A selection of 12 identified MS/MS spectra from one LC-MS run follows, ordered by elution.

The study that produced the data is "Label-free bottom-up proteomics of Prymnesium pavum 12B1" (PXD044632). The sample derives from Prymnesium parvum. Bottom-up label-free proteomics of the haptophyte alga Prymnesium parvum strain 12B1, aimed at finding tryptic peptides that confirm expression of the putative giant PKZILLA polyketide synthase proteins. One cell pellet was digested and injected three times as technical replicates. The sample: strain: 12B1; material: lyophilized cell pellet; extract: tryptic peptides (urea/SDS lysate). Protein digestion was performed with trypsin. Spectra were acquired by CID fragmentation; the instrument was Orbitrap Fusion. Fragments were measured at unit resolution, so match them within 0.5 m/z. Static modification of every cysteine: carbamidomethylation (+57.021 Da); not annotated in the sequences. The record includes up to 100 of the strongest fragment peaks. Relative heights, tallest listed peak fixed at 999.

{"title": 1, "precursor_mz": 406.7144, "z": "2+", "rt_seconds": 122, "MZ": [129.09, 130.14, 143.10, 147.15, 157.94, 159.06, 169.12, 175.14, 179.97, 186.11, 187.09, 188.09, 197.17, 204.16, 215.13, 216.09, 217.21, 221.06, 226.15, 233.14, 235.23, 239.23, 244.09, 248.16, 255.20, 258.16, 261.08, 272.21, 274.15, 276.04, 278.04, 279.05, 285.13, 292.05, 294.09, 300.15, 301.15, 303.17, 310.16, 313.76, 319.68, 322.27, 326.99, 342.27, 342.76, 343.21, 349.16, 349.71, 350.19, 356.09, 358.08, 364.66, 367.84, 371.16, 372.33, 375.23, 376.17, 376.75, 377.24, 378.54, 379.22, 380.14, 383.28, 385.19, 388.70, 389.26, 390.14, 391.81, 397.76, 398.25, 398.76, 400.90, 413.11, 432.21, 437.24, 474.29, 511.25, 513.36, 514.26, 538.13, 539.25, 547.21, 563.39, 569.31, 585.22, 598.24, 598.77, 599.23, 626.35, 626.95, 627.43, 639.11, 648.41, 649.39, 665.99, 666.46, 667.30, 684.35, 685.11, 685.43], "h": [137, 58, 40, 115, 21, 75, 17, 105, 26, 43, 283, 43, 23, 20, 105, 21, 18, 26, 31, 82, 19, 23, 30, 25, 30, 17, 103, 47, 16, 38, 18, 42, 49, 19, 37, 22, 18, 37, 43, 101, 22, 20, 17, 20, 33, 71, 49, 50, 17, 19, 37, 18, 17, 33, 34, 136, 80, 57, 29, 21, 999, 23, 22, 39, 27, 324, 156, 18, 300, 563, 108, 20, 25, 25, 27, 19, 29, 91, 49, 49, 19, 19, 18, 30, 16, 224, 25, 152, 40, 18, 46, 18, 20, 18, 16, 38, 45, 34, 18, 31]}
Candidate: DALHTQK
How sure: 95%
Chemical formula: C34H57N11O12
Error: -5.6 ppm
Intensity explained: 20%
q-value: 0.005
Peak identities:
* 397.76 = parent-H2O^2
* 187.09 = b2
* 129.09 = y1-H2O
* 147.15 = y1
* 313.76 = y5^2
* 513.36 = y4
* 159.06 = a2
* 272.21 = a3
* 626.35 = y5
* 666.46 = b6
* 437.24 = b4
* 300.15 = b3
* 648.41 = b6-H2O

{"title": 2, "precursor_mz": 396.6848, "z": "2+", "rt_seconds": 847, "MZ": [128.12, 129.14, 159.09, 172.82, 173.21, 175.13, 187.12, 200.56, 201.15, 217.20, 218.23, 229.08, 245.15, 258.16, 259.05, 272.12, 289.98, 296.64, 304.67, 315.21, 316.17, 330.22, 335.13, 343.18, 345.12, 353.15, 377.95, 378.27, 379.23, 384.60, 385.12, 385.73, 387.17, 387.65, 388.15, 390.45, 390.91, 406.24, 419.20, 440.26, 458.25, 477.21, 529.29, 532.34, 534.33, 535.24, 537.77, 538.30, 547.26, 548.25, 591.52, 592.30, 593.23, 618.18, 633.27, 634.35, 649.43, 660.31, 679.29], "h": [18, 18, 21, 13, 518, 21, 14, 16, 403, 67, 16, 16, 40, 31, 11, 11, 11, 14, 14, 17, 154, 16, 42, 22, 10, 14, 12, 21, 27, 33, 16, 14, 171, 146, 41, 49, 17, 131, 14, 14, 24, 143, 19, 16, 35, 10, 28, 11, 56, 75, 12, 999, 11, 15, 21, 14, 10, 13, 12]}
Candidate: SLDAACR
How sure: 99%
Chemical formula: C30H53N11O12S
Error: -5.7 ppm
Intensity explained: 73%
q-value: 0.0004
Peak identities:
* 592.30 = y5
* 173.21 = a2
* 201.15 = b2
* 387.17 = b4
* 316.17 = b3
* 387.65 = parent-H2O^2
* 477.21 = y4
* 406.24 = y3
* 335.13 = y2
* 458.25 = b5
* 175.13 = y1
* 593.23 = y5 13C

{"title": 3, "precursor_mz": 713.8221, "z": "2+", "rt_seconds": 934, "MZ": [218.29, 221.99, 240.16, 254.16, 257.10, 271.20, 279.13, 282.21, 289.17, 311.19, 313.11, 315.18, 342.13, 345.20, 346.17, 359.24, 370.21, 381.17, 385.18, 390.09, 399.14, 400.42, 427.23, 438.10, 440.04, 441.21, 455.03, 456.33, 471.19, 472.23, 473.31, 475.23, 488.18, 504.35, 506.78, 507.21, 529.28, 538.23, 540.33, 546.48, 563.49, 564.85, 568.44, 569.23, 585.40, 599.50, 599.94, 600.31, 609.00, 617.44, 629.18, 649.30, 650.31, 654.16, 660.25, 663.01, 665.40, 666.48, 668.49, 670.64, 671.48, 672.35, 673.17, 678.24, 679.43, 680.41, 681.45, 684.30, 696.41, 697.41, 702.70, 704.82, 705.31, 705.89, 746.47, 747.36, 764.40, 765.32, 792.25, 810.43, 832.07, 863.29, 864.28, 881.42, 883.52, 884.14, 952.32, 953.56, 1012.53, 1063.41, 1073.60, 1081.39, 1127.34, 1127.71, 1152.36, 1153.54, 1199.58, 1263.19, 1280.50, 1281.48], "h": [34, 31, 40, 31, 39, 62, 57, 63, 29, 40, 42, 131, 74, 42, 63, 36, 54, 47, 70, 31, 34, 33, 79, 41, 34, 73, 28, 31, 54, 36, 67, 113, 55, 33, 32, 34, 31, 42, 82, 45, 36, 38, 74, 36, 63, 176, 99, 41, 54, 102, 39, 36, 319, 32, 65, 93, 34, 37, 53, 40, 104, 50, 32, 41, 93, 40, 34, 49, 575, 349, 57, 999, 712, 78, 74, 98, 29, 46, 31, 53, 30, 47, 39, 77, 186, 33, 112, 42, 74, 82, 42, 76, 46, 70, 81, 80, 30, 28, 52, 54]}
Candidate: EVADEHEAAEAQK
How sure: 99%
Chemical formula: C58H91N17O25
Error: -5.3 ppm
Intensity explained: 29%
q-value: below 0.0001
Peak identities:
* 704.82 = parent-H2O^2
* 883.52 = y8
* 475.23 = y4
* 952.32 = b9
* 617.44 = y6
* 599.94 = y11^2
* 1063.41 = b10-H2O
* 1152.36 = b11
* 881.42 = b8
* 1081.39 = b10
* 746.47 = y7
* 1012.53 = y9
* 346.17 = y3
* 282.21 = b3-H2O
* 810.43 = b7
* 863.29 = b8-H2O
* 529.28 = y5-NH3
* 792.25 = b7-H2O

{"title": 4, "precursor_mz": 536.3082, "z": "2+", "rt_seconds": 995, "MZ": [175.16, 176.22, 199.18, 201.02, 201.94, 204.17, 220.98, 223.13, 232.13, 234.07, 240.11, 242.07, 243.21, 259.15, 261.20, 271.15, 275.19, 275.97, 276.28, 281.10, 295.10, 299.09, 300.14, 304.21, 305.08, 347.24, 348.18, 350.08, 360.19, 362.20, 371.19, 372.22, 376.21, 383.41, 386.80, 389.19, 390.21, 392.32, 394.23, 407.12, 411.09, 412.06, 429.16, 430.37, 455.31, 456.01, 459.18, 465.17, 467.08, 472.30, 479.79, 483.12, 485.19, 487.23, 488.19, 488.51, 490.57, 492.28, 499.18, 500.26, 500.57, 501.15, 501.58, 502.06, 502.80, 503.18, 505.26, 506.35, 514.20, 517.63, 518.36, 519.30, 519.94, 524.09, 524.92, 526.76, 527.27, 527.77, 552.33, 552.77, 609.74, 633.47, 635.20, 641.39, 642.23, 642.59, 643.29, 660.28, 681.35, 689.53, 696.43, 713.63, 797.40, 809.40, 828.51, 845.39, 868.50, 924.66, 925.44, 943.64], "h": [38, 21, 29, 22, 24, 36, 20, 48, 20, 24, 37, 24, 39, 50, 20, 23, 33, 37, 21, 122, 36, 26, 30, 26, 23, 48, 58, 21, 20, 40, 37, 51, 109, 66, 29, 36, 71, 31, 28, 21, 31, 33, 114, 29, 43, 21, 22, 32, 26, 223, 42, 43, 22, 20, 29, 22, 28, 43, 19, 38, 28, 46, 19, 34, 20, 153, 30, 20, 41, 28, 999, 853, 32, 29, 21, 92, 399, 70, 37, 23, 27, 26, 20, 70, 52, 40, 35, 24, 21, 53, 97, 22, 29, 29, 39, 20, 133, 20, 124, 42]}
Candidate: IIRPSETAGK
How sure: 99%
Chemical formula: C46H82N14O15
Error: -6.1 ppm
Intensity explained: 18%
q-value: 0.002
Peak identities:
* 527.27 = parent-H2O^2
* 868.50 = b8
* 925.44 = b9
* 376.21 = y4
* 696.43 = b6
* 383.41 = b3
* 204.17 = y2
* 275.19 = y3
* 505.26 = y5
* 797.40 = b7
* 199.18 = a2
* 487.23 = y5-H2O

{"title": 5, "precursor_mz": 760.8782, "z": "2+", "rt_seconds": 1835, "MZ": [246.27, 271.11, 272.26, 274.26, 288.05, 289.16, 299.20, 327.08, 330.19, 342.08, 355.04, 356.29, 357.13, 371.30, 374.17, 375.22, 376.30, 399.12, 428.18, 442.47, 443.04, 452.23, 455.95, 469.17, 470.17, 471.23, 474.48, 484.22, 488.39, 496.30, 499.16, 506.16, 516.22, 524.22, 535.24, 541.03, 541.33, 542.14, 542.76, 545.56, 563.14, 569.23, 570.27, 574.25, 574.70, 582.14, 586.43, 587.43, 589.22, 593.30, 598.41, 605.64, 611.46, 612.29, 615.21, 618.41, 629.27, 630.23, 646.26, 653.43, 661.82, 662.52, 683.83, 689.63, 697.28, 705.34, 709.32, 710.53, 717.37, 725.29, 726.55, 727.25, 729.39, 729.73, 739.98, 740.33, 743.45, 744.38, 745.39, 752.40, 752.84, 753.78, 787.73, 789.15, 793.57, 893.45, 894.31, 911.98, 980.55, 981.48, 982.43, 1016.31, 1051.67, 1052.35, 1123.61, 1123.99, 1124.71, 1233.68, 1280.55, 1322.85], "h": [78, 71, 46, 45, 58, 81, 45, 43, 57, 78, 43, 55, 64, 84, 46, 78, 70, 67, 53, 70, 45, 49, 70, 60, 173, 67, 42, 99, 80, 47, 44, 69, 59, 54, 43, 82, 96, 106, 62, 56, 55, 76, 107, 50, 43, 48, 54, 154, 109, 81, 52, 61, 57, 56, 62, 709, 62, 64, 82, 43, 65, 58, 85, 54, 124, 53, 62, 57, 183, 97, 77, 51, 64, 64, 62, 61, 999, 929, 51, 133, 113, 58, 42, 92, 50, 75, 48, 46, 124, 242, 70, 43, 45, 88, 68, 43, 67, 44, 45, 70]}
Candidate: AQAQAASTSLSESAAK
How sure: 90%
Chemical formula: C61H105N19O26
Error: -3.9 ppm
Intensity explained: 14%
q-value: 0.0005
Peak identities:
* 470.17 = b5
* 980.55 = y10
* 752.84 = parent-NH3^2
* 725.29 = y15^2
* 541.33 = b6
* 371.30 = a4
* 289.16 = y3
* 893.45 = y9
* 471.23 = b5 13C
* 399.12 = b4
* 729.39 = b8
* 524.22 = b6-NH3
* 705.34 = y7
* 574.25 = y6-H2O
* 452.23 = b5-H2O
* 894.31 = y9 13C

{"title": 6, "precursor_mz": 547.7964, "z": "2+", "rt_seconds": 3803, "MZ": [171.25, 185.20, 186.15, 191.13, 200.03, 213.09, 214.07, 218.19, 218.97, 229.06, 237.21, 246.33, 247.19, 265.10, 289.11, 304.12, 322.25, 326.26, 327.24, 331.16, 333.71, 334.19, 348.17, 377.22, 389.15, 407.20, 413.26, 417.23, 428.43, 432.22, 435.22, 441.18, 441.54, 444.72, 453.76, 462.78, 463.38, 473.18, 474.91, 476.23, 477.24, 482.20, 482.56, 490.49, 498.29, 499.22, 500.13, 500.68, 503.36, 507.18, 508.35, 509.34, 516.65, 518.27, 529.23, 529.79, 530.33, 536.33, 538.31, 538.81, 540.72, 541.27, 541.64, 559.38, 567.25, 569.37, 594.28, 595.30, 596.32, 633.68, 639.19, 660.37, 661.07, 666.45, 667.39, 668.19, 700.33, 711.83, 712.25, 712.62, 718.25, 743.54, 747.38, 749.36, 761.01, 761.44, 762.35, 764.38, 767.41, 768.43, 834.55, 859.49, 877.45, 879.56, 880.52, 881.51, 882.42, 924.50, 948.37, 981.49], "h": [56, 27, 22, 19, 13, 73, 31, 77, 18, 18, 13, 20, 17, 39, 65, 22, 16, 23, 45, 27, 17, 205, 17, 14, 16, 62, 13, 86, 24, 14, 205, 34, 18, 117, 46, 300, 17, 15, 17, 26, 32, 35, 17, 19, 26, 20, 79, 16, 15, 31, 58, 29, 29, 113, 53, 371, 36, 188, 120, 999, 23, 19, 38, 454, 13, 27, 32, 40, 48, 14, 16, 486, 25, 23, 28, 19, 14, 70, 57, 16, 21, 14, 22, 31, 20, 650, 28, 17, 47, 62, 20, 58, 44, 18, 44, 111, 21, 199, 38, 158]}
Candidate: LGYTTPMIAK
How sure: 99%
Chemical formula: C50H83N11O14S
Error: -5.4 ppm
Intensity explained: 60%
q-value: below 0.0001
Peak identities:
* 538.81 = parent-H2O^2
* 761.44 = y7
* 660.37 = y6
* 559.38 = y5
* 462.78 = y8^2
* 334.19 = b3
* 435.22 = b4
* 924.50 = y8
* 536.33 = b5
* 981.49 = y9
* 518.27 = b5-H2O
* 417.23 = b4-H2O
* 218.19 = y2
* 407.20 = a4
* 859.49 = b8-H2O
* 171.25 = b2
* 877.45 = b8
* 762.35 = y7 13C
* 331.16 = y3

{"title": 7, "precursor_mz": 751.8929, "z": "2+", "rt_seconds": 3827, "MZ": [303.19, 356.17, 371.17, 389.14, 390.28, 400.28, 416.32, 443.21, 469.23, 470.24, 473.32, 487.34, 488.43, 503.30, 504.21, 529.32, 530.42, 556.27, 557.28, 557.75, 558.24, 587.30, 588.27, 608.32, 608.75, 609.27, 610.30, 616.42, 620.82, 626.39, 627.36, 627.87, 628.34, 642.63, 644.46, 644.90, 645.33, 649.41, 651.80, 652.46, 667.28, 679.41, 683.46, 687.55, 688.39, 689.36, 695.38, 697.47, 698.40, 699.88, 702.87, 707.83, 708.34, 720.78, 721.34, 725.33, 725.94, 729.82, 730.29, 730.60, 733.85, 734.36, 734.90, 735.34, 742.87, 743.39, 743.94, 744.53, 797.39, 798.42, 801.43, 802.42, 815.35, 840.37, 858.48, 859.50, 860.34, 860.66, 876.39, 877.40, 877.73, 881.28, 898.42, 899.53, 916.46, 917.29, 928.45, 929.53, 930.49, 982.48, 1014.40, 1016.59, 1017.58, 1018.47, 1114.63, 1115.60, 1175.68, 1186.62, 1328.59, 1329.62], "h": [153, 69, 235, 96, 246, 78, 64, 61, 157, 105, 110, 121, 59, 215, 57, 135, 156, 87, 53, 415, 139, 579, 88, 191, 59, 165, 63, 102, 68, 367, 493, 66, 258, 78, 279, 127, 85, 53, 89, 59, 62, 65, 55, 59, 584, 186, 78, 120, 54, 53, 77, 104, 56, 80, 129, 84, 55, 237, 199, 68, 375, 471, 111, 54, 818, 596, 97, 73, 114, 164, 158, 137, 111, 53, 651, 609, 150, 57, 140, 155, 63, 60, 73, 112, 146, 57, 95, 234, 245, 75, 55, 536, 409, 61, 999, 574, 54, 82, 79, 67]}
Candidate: TNTGLSAGLTGGGLQR
How sure: 99%
Chemical formula: C61H107N21O23
Error: -9.1 ppm
Intensity explained: 40%
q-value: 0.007
Peak identities:
* 742.87 = parent-H2O^2
* 858.48 = y9
* 688.39 = y7
* 587.30 = y6
* 1016.59 = y11
* 627.36 = b7-H2O
* 1017.58 = y11 13C
* 644.46 = y14^2
* 929.53 = y10
* 689.36 = y7 13C
* 798.42 = b9-NH3
* 801.43 = y8
* 469.23 = b5-H2O
* 530.42 = y5
* 303.19 = y2
* 916.46 = b10
* 487.34 = b5
* 797.39 = b9-H2O
* 899.53 = b10-NH3
* 815.35 = b9
* 473.32 = y4
* 588.27 = y6 13C
* 556.27 = b6-H2O
* 645.33 = b7
* 1186.62 = y13
* 1328.59 = b15
* 898.42 = b10-H2O
* 356.17 = b4-H2O
* 1329.62 = b15 13C
* 416.32 = y3
* 917.29 = b10 13C

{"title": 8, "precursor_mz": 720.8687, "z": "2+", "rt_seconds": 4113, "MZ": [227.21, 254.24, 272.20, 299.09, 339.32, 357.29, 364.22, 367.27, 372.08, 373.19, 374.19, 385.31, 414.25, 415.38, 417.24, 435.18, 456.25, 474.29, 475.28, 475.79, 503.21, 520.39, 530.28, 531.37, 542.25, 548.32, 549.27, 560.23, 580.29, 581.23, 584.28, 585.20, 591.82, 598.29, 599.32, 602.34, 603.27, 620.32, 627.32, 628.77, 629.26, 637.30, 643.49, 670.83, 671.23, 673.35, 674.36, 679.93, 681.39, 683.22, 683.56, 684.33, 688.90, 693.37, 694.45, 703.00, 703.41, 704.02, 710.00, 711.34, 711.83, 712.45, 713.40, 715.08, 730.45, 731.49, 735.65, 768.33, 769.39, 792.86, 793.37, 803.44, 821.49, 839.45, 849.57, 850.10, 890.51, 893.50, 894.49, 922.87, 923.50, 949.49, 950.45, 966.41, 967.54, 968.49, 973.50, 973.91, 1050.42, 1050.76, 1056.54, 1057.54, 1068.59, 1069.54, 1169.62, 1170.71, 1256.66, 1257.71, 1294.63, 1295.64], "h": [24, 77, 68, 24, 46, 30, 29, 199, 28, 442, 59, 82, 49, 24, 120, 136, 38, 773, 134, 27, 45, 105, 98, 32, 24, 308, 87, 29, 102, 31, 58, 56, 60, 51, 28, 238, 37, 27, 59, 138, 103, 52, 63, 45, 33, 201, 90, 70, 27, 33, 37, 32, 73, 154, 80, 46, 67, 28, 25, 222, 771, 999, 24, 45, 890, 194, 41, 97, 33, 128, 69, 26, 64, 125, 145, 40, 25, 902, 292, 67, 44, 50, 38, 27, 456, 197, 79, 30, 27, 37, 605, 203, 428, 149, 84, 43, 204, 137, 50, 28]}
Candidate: AISLYYGAQTPEK
How sure: 99%
Chemical formula: C66H101N15O21
Error: -4.7 ppm
Intensity explained: 72%
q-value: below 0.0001
Peak identities:
* 893.50 = y8
* 730.45 = y7
* 474.29 = y4
* 711.83 = parent-H2O^2
* 1056.54 = y9
* 967.54 = b9
* 373.19 = y3
* 1068.59 = b10
* 548.32 = b5
* 894.49 = y8 13C
* 602.34 = y5
* 711.34 = b6
* 1256.66 = y11
* 1057.54 = y9 13C
* 673.35 = y6
* 367.27 = b4-H2O
* 968.49 = b9 13C
* 731.49 = y7 13C
* 693.37 = b6-H2O
* 1069.54 = b10 13C
* 628.77 = y11^2
* 1257.71 = y11 13C
* 475.28 = y4 13C
* 839.45 = b8
* 520.39 = a5
* 530.28 = b5-H2O
* 768.33 = b7
* 674.36 = y6 13C
* 549.27 = b5 13C
* 1169.62 = y10
* 385.31 = b4
* 694.45 = b6-H2O 13C
* 254.24 = b3-H2O
* 272.20 = b3
* 821.49 = b8-H2O
* 374.19 = y3 13C
* 949.49 = b9-H2O
* 1294.63 = b12
* 1170.71 = y10 13C
* 456.25 = y4-H2O
* 603.27 = y5 13C
* 769.39 = b7 13C
* 531.37 = b5-H2O 13C
* 357.29 = a4
* 1295.64 = b12 13C

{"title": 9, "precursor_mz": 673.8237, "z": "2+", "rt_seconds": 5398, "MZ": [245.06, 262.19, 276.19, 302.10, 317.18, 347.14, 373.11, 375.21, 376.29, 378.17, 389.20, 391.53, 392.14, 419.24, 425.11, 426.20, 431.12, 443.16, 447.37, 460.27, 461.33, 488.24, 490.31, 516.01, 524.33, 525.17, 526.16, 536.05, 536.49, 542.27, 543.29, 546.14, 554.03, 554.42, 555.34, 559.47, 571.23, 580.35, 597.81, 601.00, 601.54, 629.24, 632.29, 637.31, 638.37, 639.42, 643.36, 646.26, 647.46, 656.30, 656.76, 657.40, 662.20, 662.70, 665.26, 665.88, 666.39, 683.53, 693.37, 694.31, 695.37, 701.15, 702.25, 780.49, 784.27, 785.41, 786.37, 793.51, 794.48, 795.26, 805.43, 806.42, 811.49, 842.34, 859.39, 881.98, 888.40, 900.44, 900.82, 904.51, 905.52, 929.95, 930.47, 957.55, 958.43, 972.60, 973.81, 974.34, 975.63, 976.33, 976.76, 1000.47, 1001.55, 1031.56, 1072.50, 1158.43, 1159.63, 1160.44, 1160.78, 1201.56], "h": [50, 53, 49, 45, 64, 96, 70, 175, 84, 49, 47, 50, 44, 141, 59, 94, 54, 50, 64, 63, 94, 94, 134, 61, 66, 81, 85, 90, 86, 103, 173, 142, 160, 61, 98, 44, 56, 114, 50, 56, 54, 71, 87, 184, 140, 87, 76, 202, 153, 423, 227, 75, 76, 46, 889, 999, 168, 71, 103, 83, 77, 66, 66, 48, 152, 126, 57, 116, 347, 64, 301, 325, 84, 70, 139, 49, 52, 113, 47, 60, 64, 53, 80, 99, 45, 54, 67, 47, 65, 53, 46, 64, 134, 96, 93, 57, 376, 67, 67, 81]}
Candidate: STSDYFGELSLK
How sure: 99%
Chemical formula: C60H91N13O22
Error: -5.4 ppm
Intensity explained: 11%
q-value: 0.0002
Peak identities:
* 646.26 = y6
* 554.03 = b5
* 793.51 = y7
* 347.14 = y3
* 536.05 = b5-H2O
* 526.16 = a5
* 629.24 = y6-NH3
* 373.11 = b4-H2O
* 701.15 = b6
* 1000.47 = b9
* 460.27 = y4
* 1158.43 = y10
* 443.16 = y4-NH3
* 276.19 = b3

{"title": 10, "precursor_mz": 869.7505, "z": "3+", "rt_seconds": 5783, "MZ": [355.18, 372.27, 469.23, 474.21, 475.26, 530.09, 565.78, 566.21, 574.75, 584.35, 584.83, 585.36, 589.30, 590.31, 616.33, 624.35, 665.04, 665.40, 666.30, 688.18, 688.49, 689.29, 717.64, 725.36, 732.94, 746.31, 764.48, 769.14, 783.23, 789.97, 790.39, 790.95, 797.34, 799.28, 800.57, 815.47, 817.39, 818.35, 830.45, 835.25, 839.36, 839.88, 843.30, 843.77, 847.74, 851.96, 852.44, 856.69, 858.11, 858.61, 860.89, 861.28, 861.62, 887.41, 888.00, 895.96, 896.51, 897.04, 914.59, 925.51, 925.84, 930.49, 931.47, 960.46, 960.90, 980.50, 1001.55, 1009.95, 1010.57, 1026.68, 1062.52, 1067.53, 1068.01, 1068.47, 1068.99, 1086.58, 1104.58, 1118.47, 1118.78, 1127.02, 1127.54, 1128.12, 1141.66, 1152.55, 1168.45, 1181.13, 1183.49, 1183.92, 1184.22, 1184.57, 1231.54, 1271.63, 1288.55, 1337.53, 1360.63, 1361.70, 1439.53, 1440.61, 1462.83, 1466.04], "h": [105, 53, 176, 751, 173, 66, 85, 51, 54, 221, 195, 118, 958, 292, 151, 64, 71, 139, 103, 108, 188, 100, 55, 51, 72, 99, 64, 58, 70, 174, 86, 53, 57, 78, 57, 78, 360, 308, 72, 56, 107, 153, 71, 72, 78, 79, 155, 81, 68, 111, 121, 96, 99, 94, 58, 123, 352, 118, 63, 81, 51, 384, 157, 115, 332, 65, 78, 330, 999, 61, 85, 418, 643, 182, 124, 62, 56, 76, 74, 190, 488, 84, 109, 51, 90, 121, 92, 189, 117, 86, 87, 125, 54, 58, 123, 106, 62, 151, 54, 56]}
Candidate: RM(+15.99)DFVPEVSAVDTDVIEVDPETK
How sure: 99%
Chemical formula: C112H179N27O42S
Error: -4.8 ppm
Intensity explained: 40%
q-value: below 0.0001
Peak identities:
* 589.30 = y5
* 474.21 = y4
* 1127.54 = y10-NH3
* 1067.53 = b19^2
* 930.49 = y8
* 817.39 = y7
* 960.90 = b17^2
* 1009.95 = b18^2
* 590.31 = y5 13C
* 688.49 = y6
* 789.97 = b14^2
* 475.26 = y4 13C
* 931.47 = y8 13C
* 839.88 = b15^2
* 665.40 = b5
* 895.96 = b16^2
* 1360.63 = y12
* 1361.70 = y12 13C
* 1231.54 = b22^2
* 830.45 = b15-H2O^2
* 624.35 = b11^2
* 574.75 = b10^2
* 1152.55 = y21^2
* 566.21 = b4

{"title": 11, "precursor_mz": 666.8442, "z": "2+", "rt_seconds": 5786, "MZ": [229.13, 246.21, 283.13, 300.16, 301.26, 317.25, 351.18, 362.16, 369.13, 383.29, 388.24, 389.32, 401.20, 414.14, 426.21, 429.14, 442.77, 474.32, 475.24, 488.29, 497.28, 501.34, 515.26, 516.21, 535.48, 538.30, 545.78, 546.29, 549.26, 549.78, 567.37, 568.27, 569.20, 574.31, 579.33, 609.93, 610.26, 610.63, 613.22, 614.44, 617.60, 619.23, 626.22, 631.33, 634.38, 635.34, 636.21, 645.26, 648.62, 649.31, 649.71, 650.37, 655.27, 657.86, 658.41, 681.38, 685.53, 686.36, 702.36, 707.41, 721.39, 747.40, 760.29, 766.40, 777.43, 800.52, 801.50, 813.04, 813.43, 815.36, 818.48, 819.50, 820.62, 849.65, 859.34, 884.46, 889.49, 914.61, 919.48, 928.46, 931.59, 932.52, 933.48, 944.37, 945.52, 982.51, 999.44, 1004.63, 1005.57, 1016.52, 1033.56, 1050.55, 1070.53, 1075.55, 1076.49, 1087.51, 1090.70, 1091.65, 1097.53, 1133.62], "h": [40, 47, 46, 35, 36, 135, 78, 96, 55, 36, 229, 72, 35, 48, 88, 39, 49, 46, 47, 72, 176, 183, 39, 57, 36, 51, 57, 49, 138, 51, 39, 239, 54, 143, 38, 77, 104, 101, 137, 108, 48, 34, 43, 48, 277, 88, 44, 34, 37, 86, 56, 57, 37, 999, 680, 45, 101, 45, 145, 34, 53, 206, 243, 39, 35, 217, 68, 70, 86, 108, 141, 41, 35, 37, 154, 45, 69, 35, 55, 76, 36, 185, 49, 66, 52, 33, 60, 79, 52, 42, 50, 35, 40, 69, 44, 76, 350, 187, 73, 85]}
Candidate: QAEGFDALLAAAR
How sure: 99%
Chemical formula: C58H93N17O19
Error: -7.1 ppm
Intensity explained: 34%
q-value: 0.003
Peak identities:
* 657.86 = parent-H2O^2
* 388.24 = y4
* 800.52 = y8
* 501.34 = y5
* 702.36 = b7-NH3
* 317.25 = y3
* 614.44 = y6
* 815.36 = b8-NH3
* 685.53 = y7
* 1133.62 = y11
* 1004.63 = y10
* 928.46 = b9-NH3
* 1087.51 = b11
* 389.32 = y4 13C
* 801.50 = y8 13C
* 516.21 = b5-NH3
* 369.13 = b4-NH3
* 1005.57 = y10 13C
* 945.52 = b9
* 631.33 = b6-NH3
* 246.21 = y2
* 686.36 = y7 13C
* 1016.52 = b10
* 1070.53 = b11-NH3
* 229.13 = y2-NH3
* 515.26 = b5-H2O
* 301.26 = a3

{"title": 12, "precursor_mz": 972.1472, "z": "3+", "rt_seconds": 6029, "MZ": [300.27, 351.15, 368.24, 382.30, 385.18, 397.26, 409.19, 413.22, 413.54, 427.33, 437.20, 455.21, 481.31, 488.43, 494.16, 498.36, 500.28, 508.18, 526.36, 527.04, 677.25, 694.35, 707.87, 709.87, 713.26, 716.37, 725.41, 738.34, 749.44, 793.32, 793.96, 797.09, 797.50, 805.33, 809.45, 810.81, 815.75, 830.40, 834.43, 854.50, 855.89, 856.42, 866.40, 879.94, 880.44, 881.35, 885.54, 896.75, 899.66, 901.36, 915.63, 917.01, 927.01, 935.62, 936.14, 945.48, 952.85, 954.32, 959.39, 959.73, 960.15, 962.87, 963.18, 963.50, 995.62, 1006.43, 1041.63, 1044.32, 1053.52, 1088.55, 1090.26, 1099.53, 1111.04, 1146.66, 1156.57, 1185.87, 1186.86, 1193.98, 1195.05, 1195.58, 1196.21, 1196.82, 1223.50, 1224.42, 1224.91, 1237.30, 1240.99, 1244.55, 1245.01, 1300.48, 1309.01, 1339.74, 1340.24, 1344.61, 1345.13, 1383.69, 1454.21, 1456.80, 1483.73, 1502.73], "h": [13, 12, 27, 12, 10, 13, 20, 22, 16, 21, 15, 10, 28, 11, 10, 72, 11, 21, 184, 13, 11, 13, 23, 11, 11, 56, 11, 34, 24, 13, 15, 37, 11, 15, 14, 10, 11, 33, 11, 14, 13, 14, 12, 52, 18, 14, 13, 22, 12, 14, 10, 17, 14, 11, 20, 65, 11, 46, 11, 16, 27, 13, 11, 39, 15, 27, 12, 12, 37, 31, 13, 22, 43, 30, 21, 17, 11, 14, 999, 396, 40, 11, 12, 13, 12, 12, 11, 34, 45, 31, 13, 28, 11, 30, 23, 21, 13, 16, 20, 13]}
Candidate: LLAEVPADTDMPMVRPGDASVAAPFTSR
How sure: 90%
Chemical formula: C126H204N34O41S2
Error: -5.7 ppm
Intensity explained: 49%
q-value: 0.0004
Peak identities:
* 1195.05 = y23^2
* 526.36 = b5
* 498.36 = a5
* 945.48 = y18^2
* 716.37 = y14^2
* 879.94 = y17^2
* 1111.04 = y21^2
* 1053.52 = y20^2
* 1244.55 = y24^2
* 1344.61 = y26^2
* 1146.66 = y22^2
* 1006.43 = y10
* 749.44 = y7
* 427.33 = b4
* 1156.57 = b11
* 409.19 = b4-H2O